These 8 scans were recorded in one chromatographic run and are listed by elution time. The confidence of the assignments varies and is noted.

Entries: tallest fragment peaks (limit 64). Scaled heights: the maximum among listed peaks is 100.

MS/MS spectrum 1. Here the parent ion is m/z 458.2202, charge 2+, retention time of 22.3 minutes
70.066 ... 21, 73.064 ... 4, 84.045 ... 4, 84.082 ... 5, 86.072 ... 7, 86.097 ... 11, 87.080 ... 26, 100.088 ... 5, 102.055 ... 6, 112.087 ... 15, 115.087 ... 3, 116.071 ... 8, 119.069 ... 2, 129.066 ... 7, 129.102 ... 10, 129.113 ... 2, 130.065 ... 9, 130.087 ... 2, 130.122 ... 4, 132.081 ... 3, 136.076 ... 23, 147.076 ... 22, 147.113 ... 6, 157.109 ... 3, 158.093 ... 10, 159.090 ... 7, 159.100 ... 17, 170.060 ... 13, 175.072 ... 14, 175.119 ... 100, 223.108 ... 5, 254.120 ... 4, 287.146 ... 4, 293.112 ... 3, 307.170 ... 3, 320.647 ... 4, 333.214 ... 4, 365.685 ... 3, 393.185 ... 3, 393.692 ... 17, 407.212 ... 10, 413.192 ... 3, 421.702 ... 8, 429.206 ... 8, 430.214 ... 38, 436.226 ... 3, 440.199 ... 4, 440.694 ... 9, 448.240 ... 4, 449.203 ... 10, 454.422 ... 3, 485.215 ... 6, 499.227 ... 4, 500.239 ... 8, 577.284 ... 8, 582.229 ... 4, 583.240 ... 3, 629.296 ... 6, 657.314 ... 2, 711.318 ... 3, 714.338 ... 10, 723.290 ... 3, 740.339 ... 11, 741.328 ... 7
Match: none found

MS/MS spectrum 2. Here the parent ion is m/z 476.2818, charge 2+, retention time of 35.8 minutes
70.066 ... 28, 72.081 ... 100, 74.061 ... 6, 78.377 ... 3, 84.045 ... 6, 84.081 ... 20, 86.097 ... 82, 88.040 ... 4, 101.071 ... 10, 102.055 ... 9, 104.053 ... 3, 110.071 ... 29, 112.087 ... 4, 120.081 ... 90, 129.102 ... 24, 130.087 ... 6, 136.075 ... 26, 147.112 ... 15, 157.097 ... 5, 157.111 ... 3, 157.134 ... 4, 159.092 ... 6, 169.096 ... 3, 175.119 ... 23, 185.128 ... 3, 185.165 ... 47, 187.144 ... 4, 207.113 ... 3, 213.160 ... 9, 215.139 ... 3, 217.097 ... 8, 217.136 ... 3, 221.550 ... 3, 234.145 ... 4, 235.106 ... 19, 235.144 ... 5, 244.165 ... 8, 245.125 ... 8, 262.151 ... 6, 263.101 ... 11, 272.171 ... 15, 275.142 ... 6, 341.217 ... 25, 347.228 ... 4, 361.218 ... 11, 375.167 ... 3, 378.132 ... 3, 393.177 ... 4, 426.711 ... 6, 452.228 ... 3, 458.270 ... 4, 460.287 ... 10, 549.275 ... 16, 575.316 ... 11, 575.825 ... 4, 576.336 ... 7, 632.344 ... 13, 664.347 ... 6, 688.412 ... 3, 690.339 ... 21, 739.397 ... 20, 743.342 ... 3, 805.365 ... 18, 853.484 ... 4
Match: VIYTQLSK - toss-up
What each peak is: 147.112 = y1; 234.145 = y2; 347.228 = y3; 576.336 = y5; 739.397 = y6; 213.160 = b2; 129.102 = y1-18; 130.087 = y1-17; 185.165 = a2; 375.167 = internal YTQ-18; 393.177 = internal YTQ; 72.081 = Imm-V; 74.061 = Imm-T; 84.045 = Imm-Q-17; 84.081 = Imm-K-17; 86.097 = Imm-L/I; 101.071 = Imm-Q; 136.075 = Imm-Y
Probable second peptide in the scan: FDDDVVSR, charge 2, m/z 476.72; its peaks: 175.119 = y1; 262.151 = y2; 263.101 = b2; 361.218 = y3; 378.132 = b3; 460.287 = y4; 575.316 = y5; 690.339 = y6; 805.365 = y7

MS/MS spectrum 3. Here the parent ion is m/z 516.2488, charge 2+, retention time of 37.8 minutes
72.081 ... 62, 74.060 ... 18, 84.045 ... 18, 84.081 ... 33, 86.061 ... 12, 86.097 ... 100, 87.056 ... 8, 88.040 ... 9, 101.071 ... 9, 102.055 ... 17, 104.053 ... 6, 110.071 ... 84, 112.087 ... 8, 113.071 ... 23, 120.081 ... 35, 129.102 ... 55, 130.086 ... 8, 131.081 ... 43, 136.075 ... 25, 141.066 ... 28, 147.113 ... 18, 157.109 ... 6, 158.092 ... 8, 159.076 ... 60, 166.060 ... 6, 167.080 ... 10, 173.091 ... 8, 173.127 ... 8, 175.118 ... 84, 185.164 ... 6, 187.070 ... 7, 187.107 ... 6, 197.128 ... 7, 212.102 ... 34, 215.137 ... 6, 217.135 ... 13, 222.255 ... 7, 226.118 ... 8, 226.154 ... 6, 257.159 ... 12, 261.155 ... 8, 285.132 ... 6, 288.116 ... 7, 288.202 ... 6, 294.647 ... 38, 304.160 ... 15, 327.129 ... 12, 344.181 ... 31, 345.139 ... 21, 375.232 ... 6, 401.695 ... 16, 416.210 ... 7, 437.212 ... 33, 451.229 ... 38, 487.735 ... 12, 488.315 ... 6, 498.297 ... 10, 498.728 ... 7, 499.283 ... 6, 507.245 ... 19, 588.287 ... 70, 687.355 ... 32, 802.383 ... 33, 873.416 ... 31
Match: GTSHTPFER - toss-up
What each peak is: 175.118 = y1; 304.160 = y2; 451.229 = y3; 873.416 = y7; 437.212 = y7^2; 487.735 = y8^2; 159.076 = b2; 157.109 = y1-18; 158.092 = y1-17; 141.066 = b2-18; 131.081 = a2; 507.245 = p-18^2; 74.060 = Imm-T; 84.045 = Imm-E-18; 102.055 = Imm-E; 110.071 = Imm-H; 112.087 = Imm-R-17; 120.081 = Imm-F

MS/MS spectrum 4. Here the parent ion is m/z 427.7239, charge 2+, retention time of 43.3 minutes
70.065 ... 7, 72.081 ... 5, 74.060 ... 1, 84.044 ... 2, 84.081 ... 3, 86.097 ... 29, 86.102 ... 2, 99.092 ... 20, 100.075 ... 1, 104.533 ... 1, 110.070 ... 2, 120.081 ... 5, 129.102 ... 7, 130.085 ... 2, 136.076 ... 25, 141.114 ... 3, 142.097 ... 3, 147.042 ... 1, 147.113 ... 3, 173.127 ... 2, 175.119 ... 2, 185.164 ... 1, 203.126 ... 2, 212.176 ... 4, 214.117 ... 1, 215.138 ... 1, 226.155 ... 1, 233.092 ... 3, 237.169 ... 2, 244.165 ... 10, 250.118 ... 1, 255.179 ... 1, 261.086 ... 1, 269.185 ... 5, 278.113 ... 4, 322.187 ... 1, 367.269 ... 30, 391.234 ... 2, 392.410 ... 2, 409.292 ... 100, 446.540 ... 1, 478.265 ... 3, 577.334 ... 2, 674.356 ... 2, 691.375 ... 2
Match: unassigned

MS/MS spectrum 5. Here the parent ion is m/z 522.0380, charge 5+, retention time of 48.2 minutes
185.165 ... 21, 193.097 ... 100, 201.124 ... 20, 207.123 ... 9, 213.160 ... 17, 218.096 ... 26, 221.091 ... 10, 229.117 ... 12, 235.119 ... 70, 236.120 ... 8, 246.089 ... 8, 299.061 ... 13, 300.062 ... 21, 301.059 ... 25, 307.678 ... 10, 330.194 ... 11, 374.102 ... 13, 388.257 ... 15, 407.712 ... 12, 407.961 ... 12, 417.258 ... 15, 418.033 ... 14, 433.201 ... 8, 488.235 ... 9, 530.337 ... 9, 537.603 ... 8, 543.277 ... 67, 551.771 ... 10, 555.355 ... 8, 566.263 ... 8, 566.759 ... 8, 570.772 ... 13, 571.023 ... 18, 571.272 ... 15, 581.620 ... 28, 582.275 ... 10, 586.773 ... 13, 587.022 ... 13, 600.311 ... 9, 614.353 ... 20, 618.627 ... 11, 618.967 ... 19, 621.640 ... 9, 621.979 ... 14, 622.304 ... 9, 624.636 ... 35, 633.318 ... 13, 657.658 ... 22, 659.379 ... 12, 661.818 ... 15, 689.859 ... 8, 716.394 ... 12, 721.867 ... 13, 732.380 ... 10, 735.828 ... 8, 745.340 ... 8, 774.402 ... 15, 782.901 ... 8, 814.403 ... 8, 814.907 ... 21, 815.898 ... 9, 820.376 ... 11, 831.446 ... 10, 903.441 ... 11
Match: no reliable match

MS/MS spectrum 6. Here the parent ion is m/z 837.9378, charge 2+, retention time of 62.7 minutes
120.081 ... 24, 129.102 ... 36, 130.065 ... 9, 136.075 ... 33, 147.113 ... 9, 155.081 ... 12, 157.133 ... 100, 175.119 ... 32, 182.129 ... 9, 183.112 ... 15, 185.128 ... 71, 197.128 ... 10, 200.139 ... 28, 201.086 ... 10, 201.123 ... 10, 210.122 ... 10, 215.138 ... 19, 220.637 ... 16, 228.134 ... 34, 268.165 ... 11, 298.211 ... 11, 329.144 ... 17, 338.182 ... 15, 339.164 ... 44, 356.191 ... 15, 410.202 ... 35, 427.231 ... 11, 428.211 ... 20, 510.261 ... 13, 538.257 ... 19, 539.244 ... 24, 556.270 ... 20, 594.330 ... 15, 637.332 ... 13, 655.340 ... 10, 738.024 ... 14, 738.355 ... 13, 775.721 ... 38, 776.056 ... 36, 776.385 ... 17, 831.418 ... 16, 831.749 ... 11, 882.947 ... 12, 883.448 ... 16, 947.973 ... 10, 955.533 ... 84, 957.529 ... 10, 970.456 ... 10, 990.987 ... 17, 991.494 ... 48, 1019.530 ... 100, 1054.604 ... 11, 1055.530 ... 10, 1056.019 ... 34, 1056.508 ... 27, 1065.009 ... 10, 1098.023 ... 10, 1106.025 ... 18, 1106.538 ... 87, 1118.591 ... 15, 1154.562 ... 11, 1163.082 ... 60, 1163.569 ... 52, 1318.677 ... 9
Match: QVQAEVPGSPIFVM(+15.99)R as its M+1 isotope - very likely
Modified residues: oxidation on M14
Backbone bonds with an ion: 6 of 14
What each peak is: 175.119 = y1; 1019.530 = y9; 510.261 = y9^2; 1118.591 = y10; 1318.677 = y12; 228.134 = b2; 356.191 = b3; 427.231 = b4; 556.270 = b5; 655.340 = b6; 955.533 = y9-64; 1054.604 = y10-64; 210.122 = b2-18; 338.182 = b3-18; 339.164 = b3-17; 410.202 = b4-17; 538.257 = b5-18; 539.244 = b5-17; 637.332 = b6-18; 200.139 = a2; 329.144 = internal QAE; 428.211 = internal VQAE; 120.081 = Imm-F

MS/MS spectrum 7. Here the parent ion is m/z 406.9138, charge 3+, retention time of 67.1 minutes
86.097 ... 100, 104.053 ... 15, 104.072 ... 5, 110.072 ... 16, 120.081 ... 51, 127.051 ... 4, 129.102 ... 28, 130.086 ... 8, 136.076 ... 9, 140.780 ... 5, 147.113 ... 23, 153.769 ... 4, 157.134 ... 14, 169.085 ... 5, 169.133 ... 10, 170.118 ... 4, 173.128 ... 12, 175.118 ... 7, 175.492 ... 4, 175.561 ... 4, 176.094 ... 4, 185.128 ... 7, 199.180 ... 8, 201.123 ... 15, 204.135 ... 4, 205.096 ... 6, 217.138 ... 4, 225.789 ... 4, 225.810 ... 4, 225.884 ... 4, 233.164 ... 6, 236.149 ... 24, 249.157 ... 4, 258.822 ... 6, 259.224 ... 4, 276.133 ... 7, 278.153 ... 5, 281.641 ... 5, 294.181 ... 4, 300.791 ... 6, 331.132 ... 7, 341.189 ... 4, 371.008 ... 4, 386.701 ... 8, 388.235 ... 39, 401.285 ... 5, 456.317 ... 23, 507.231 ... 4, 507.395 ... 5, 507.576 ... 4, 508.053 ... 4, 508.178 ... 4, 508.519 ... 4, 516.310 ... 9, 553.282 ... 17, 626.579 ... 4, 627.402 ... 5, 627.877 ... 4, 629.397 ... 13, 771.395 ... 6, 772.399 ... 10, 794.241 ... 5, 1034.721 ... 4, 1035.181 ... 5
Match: KLTLPLFGAMK - toss-up
What each peak is: 147.113 = y1; 278.153 = y2; 553.282 = y5; 456.317 = b4; 129.102 = y1-18; 130.086 = y1-17; 276.133 = internal FGA; 86.097 = Imm-L/I; 104.053 = Imm-M; 120.081 = Imm-F

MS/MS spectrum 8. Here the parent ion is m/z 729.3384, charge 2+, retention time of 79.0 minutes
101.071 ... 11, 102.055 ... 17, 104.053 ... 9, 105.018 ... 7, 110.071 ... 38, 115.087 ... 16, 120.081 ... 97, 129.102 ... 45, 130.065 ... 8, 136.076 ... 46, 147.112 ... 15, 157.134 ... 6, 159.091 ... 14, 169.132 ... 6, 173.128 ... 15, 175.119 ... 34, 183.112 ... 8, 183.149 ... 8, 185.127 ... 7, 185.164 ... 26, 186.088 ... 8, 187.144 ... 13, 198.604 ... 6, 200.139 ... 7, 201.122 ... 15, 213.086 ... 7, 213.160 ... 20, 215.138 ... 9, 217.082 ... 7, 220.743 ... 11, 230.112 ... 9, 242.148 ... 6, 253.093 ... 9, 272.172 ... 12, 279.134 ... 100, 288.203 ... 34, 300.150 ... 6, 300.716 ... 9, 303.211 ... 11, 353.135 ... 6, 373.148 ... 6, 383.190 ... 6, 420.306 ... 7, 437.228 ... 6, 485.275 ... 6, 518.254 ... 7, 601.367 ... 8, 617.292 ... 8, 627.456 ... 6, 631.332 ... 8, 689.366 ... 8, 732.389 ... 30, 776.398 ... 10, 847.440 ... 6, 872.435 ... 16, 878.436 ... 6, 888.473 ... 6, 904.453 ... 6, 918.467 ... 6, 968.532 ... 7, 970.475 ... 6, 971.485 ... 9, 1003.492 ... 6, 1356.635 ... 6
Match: no reliable match

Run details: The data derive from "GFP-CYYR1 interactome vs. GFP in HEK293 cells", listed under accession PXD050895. The origin of the sample is Homo sapiens. The study asks which proteins interact with the previously uncharacterised protein CYYR1. HEK293 cells were transfected with GFP-CYYR1 or GFP alone, and lysates were purified on GFP-Trap resin and compared by label-free quantitative proteomics, with five biological replicates per condition. Recorded for this sample: strain: HEK293; material: cell lysate; extract: GFP-Trap affinity pull-down. Digest: trypsin. Acquired on Q Exactive HF-X with HCD.